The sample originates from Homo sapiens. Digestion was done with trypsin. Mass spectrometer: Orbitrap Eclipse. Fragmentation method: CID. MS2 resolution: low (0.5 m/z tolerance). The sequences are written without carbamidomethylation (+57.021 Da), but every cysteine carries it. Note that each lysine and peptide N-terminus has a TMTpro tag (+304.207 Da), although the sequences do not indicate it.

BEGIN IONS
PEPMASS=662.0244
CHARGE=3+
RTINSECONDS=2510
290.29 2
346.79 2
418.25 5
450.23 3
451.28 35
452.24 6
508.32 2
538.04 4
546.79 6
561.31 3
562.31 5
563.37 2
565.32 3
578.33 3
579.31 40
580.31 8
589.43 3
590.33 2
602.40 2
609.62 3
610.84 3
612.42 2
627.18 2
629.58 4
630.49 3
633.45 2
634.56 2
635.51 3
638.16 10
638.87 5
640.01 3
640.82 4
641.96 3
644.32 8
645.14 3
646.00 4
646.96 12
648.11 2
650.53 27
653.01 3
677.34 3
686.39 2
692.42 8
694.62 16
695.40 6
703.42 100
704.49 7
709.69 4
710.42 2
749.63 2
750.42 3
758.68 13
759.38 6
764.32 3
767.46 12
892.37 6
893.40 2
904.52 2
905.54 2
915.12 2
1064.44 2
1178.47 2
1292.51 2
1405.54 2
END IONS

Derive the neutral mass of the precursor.
Neutral mass: 1983.051 Da; formula: (m/z − 1.00728) × 3.

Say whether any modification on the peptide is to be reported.
Nope.

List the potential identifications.
IGDSSQGDNNLQK
Match probability: 99%

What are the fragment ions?
451.28 is y1, 579.31 is y2, 290.29 is y2^2+, 692.42 is y3, 546.79 is y7^2+, 418.25 is b1, 677.34 is b4, 764.32 is b5, 892.37 is b6, 1064.44 is b8, 1178.47 is b9, 1292.51 is b10, 646.96 is b10^2+, 703.42 is b11^2+, 767.46 is b12^2+, 561.31 is y2-H2O, 694.62 is b11-H2O^2+, 758.68 is b12-H2O^2+, 638.16 is b10-H2O^2+ or b10-NH3^2+, 452.24 is y1 isotope, 580.31 is y2 isotope, 893.40 is b6 isotope

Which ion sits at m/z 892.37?
Identity of m/z 892.37: b6 - the first 6 residues (IGDSSQ), charge 1+.